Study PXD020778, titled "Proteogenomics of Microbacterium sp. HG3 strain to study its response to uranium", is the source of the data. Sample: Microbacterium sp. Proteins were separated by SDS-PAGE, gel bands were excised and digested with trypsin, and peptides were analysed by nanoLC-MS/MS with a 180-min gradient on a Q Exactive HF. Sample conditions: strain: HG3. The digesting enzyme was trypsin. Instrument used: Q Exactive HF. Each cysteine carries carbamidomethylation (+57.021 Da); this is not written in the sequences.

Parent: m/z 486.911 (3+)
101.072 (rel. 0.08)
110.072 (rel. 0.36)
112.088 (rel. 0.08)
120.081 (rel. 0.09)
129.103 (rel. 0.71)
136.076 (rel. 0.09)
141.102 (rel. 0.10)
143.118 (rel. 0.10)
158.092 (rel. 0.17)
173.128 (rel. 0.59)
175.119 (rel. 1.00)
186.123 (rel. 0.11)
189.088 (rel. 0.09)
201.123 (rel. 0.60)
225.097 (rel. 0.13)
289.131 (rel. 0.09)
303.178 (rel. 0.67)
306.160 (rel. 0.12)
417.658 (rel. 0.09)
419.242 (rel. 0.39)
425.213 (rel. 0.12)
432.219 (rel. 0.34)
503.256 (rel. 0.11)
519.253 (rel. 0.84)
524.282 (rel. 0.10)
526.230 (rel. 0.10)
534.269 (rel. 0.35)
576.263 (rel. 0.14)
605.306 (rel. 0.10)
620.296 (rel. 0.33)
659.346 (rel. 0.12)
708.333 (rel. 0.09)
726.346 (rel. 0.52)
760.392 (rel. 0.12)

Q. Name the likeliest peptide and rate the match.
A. SLSHVSDITSEGAR - 0.99

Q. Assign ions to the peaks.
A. 110.072: immonium H; 112.088: immonium R-NH3; 158.092: y1-NH3+; 173.128: a2+; 175.119: y1+; 189.088: TS internal; 201.123: b2+; 225.097: SH internal; 303.178: y3+; 306.160: b6++; 425.213: b4+; 432.219: y4+; 519.253: y5+; 524.282: b5+; 620.296: y6+; 708.333: b7-H2O+; 726.346: b7+

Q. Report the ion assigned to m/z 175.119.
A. It is y1+ at m/z 175.119: the last residue (R), charge 1+.

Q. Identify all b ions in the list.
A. b2, b4, b5, b6 and b7.

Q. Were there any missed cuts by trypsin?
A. It has none.

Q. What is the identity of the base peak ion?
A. m/z 175.119, ion y1+, the last residue (R), charge 1+.